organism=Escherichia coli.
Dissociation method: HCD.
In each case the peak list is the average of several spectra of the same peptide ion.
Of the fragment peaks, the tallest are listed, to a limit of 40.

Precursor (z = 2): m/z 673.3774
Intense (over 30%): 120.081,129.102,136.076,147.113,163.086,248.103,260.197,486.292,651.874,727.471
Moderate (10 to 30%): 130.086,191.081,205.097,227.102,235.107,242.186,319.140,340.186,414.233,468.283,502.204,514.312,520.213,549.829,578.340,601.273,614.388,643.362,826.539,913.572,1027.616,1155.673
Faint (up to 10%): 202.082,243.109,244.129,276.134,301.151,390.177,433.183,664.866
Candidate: (carb)-FGANSVLKPEIK (0.99)
Formula: C61H100N16O18
Bonds covered: 10 of 11
Residues whose order the peaks leave open: P9-E10
Identified fragments: 486.292 is y4 | 248.103 is b2 | 260.197 is y2 | 120.081 is imm F | 147.113 is y1 | 129.102 is y1-H2O | 727.471 is y6 | 163.086 is a1 | 614.388 is y5 | 913.572 is y8 | 1027.616 is y9 | 578.340 is y11 2+ | 130.086 is y1-NH3 | 319.140 is b3 | 191.081 is b1 | 826.539 is y7 | 414.233 is int NSVL | 502.204 is b5-H2O | 242.186 is y2-H2O | 514.312 is y9 2+ | 468.283 is y4-H2O | 340.186 is int PEI | 601.273 is b6-H2O | 227.102 is int PE | 1155.673 is y11 | 549.829 is y10 2+ | 520.213 is b5 | 301.151 is int NSV | 243.109 is int GAN | 664.866 is p-NH3 2+ | 433.183 is b4 | 202.082 is int NS